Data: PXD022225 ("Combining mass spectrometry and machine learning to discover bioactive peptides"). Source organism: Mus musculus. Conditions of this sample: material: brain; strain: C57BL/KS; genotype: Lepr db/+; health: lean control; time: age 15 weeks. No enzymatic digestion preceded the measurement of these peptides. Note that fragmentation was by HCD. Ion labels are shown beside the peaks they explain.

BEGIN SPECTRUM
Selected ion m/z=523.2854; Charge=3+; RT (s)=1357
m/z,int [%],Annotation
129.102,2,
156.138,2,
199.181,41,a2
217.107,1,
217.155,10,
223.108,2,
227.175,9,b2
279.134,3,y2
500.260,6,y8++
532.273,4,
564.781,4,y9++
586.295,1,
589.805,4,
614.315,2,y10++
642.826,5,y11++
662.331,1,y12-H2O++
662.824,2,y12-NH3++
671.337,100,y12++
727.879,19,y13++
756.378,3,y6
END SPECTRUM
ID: IIGGVESRPHSRPY
Probability correct: 0.99
Alternative assignments: nothing close
PTMs: none; Mass error: +4.9 ppm; Explained intensity: 88%; Order not fixed by the main ion series: S7-R8, P9-R12, P13-Y14